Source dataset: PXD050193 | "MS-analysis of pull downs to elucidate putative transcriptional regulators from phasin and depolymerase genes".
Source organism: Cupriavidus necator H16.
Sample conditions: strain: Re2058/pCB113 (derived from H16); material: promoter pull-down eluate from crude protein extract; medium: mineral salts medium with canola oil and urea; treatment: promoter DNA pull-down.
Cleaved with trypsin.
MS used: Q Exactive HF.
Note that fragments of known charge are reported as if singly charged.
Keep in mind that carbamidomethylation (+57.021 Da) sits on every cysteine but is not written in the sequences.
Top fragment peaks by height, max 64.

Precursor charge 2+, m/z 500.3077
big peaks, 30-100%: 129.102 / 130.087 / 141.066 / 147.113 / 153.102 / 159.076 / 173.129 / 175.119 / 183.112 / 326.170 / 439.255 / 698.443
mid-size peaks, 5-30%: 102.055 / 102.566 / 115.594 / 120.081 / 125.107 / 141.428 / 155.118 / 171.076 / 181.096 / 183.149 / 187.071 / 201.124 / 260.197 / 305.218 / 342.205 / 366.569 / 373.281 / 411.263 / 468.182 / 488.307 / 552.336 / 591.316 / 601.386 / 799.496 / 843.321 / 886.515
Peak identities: 698.443 y6, 326.170 int PLD, 173.129 a2, 147.113 y1, 129.102 y1-H2O, 130.087 y1-NH3, 183.112 b2-H2O, 439.255 int PLDL, 488.307 y4, 601.386 y5, 201.124 b2, 886.515 y8, 799.496 y7, 260.197 y2, 373.281 y3, 552.336 int PLDLL, 342.205 int LDL
Interpretation: LSTPLDLLK
Confidence in the match: very strong, 99%
Next best: none
Modifications: none; Elemental formula: C46H82N10O14; Calculated monoisotopic mass: 998.6012 Da; Matched intensity: 60%; Bonds covered: 8 of 8; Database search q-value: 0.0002; Species: Cupriavidus necator; Neutral mass: 998.601 Da; Order not shown by the fragments: none